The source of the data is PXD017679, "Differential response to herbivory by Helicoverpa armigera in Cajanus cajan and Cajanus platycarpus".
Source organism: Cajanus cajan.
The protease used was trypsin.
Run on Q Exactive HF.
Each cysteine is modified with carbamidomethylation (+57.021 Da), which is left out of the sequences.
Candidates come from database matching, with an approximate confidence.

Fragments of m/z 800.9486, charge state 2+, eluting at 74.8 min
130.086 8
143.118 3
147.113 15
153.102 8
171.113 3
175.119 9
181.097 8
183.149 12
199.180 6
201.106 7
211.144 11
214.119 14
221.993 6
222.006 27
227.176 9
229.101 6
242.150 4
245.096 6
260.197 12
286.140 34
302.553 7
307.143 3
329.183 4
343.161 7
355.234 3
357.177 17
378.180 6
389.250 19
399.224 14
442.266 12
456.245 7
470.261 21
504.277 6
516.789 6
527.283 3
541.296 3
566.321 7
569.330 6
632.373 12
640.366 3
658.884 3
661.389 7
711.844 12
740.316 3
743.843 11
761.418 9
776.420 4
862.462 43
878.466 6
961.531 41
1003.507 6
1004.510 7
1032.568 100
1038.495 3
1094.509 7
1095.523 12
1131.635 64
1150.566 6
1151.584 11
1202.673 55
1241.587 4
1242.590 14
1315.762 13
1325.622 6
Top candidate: GDILAVAVTEKDLTR
Estimated confidence: 0.99
PTMs: none
Formula: C69H121N19O24
Theoretical neutral mass: 1599.8832 Da
Precursor error: -0.3 ppm
Share of listed intensity explained: 61%
Cleavages seen: 11 of 14
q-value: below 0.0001
Protein: Cytosol aminopeptidase domain-containing protein (KK1_024504, A0A151SFR0)
Position in protein: 78-92
Taxon: Cajanus cajan
Neutral mass: 1599.883 Da
Ion assignments:
130.086 8 unassigned
143.118 3 internal AV-CO
147.113 15 unassigned
153.102 8 unassigned
171.113 3 internal AV
175.119 9 y_1
181.097 8 unassigned
183.149 12 unassigned
199.180 6 internal IL-CO
201.106 7 unassigned
211.144 11 unassigned
214.119 14 unassigned
221.993 6 unassigned
222.006 27 unassigned
227.176 9 internal IL
229.101 6 unassigned
242.150 4 internal AVA
245.096 6 unassigned
260.197 12 unassigned
286.140 34 b_3
302.553 7 unassigned
307.143 3 unassigned
329.183 4 unassigned
343.161 7 unassigned
355.234 3 internal LAVA
357.177 17 unassigned
378.180 6 unassigned
389.250 19 y_3
399.224 14 b_4
442.266 12 a_5
456.245 7 unassigned
470.261 21 b_5
504.277 6 y_4
516.789 6 y_9²⁺
527.283 3 unassigned
541.296 3 unassigned
566.321 7 y_10²⁺
569.330 6 b_6
632.373 12 y_5
640.366 3 b_7
658.884 3 unassigned
661.389 7 unassigned
711.844 12 unassigned
740.316 3 unassigned
743.843 11 unassigned
761.418 9 y_6
776.420 4 unassigned
862.462 43 y_7
878.466 6 unassigned
961.531 41 y_8
1003.507 6 unassigned
1004.510 7 unassigned
1032.568 100 y_9
1038.495 3 unassigned
1094.509 7 unassigned
1095.523 12 unassigned
1131.635 64 y_10
1150.566 6 unassigned
1151.584 11 unassigned
1202.673 55 y_11
1241.587 4 unassigned
1242.590 14 unassigned
1315.762 13 y_12
1325.622 6 unassigned
Probable co-eluting peptide: LPM[Oxidation]FGCTDSSQVLK [z=2] - y_1 147.113, b_2 211.144, y_2 260.197, y_6 661.389, y_7 776.420, y_10 1094.509, y_11 1241.587